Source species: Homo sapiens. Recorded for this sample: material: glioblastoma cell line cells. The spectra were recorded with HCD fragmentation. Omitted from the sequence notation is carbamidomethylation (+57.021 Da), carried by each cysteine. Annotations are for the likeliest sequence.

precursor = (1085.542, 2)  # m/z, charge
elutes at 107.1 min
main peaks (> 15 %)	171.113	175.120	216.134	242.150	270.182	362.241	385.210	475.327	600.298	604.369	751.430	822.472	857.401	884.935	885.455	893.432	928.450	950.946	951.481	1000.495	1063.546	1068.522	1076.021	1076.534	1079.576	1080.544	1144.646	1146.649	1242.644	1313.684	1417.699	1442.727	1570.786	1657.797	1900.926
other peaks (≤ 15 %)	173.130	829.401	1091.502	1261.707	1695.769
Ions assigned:
| m/z | ion |
|---|---|
| 171.113 | b2 |
| 216.134 | internal SK |
| 270.182 | b3 |
| 362.241 | y3 |
| 385.210 | b4 |
| 475.327 | y4 |
| 600.298 | b6 |
| 604.369 | y5 |
| 751.430 | y6 |
| 822.472 | y7 |
| 829.401 | y14^2+ |
| 857.401 | b8 |
| 884.935 | y15-NH3^2+ |
| 893.432 | y15^2+ |
| 928.450 | b9 |
| 950.946 | y16^2+ |
| 1000.495 | y17^2+ |
| 1076.534 | p-H2O^2+ |
| 1079.576 | y9 |
| 1091.502 | b10 |
| 1242.644 | y10 |
| 1313.684 | y11 |
| 1442.727 | y12 |
| 1570.786 | y13 |
| 1657.797 | y14 |
| 1695.769 | b15 |
| 1900.926 | y16 |
Peptide call: GIVDQSQQ(deam)AYQEAFEISKK
Certainty: 95%
Close rivals: none close
Theoretical neutral mass: 2169.0590 Da; Share of listed intensity explained: 81%; Bond coverage: 14 of 18; Observed mass: 2169.069 Da